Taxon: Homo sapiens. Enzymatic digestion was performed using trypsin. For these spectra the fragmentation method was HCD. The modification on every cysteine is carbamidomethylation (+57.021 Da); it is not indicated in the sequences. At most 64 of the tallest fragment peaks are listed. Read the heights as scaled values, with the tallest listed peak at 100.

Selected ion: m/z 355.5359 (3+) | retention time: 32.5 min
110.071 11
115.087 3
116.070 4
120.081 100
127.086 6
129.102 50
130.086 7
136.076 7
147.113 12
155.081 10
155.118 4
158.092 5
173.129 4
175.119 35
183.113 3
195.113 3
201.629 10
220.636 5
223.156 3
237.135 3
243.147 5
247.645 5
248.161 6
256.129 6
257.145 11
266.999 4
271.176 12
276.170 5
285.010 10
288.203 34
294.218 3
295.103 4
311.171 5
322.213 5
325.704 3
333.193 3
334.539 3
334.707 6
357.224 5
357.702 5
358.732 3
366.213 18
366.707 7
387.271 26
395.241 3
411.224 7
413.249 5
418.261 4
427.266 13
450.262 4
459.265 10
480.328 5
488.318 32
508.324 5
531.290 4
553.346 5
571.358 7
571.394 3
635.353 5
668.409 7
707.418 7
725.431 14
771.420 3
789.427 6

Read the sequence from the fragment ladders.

The precursor is at m/z 355.5359, its charge is 3+, and its neutral mass is 1063.586 Da.

y ladder from the C-terminus, baseline water + proton = 19.018:
y1 175.119: +156.101 = R
y2 288.203: +113.084 = L/I
y3 387.271: +99.068 = V
y4 488.318: +101.047 = T
y5 635.353: +147.035 = M(+15.99)
y7 789.427: +154.074 = maybe G + P; order not shown
Subtract the last y ion from the whole peptide (MH+): 275.17 = maybe F + K; order not shown

b-ion series, N-terminus onward, starting at 1.007 (a proton):
b2 276.170: +275.163 = maybe F + K; order not shown
b3 333.193: +57.023 = G

Between the cleavages of b 333.193 and y 635.353, by the precursor mass: 97.05 = P

Partial sequence: (275.163 Da)GPM(+15.99)TVLR. Any L could be I.

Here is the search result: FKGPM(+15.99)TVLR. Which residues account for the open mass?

FK accounts for the 275.163 gap (calc. 275.163).
Peptide mass: 1063.585 Da (calculated).

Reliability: 0.99
Annotation: {"F immonium": 120.081, "int. GP-CO": 127.086, "int. GP": 155.081, "y1-NH3": 158.092, "y1": 175.119, "y2-NH3": 271.176, "b2": 276.170, "y2": 288.203, "b3": 333.193, "y6-CH4SO 2+": 334.707, "y6-H2O 2+": 357.702, "y6 2+": 366.707, "y3": 387.271, "y8-CH4SO 2+": 427.266, "y8-H2O 2+": 450.262, "y8 2+": 459.265, "y4": 488.318, "y5-CH4SO": 571.358, "y5": 635.353, "y6-CH4SO": 668.409, "y7-CH4SO": 725.431, "y7-H2O": 771.420, "y7": 789.427}